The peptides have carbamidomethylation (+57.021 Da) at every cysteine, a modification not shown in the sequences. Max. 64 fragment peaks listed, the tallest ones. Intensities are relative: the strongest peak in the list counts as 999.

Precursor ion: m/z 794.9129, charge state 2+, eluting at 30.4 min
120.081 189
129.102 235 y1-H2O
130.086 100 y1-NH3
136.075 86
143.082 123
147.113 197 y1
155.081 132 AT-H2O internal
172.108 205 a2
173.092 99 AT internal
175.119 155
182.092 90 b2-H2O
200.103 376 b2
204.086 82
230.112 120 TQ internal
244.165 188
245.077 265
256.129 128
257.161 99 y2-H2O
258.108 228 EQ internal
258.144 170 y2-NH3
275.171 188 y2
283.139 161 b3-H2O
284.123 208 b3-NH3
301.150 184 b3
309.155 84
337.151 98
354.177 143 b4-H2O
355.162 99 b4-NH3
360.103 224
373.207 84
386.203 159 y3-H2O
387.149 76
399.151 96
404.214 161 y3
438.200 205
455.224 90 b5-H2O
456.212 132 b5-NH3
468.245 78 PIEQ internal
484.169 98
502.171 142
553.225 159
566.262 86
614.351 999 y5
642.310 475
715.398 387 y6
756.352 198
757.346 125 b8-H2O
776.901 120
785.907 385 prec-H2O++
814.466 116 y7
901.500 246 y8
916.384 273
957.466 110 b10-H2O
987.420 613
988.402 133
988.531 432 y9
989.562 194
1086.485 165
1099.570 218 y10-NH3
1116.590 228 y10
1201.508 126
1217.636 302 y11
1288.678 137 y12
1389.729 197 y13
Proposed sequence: QATATQSSVTPIEQK
Confidence in the match: confident
Modified residues: none
Chemical formula: C66H113N19O26
Calculated mass: 1587.8104 Da
Matched intensity: 61%
Bonds covered: 12 of 14
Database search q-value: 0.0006
Protein match: Ankyrin repeat protein 1 (GL50803_0027925, A8B440)
Residues the ladder does not order: Q1-A2, P11-I12

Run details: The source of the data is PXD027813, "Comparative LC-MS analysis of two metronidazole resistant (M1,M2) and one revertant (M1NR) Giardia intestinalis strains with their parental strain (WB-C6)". Derived from Giardia lamblia ATCC 50803. Conditions of this sample: material: trophozoite cells; medium: TYI-S-33; strain: WB-C6; genotype: parental, metronidazole sensitive. The digestion used trypsin. Mass spectrometer: Q Exactive Plus. Fragmentation method: HCD.